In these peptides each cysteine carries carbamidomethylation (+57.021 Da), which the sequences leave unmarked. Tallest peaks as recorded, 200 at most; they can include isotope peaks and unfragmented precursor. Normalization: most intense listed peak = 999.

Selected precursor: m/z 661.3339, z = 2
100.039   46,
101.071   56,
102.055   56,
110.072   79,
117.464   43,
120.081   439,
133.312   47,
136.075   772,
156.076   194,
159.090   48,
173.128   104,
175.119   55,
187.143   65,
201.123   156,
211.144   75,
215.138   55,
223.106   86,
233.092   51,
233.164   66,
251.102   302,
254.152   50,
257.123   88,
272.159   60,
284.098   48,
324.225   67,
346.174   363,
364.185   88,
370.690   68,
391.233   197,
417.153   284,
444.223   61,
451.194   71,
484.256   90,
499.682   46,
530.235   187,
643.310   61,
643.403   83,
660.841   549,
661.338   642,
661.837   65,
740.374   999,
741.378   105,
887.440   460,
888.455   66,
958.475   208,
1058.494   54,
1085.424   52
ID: YSIAFPLLCTH
Estimated probability: 0.99
Formula: C62H92N14O16S; Precursor error: -0.3 ppm; Intensity explained: 68%; Cleavages seen: 8 of 10; Protein match: Nck-associated protein 1 (NCKAP1, Q9Y2A7); Position in protein: 565-575; Protein's organism: Homo sapiens; Measured neutral mass: 1320.653 Da
Peaks accounted for:
156.08	y1
257.12	y2
417.15	y3
530.24	y4
740.37	y6
370.69	y6++
887.44	y7
444.22	y7++
958.48	y8
251.10	b2
364.19	b3
233.09	b2-H2O
346.17	b3-H2O
223.11	a2
173.13	int SI-CO
201.12	int SI
211.14	int PL
272.16	int SIA
324.23	int PLL
484.26	int PLLC
110.07	imm(H)
120.08	imm(F)
136.08	imm(Y)
741.38	y6 iso1

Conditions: Species sampled: Homo sapiens. Recorded for this sample: fraction: 10. The technique used to fragment the peptides was HCD.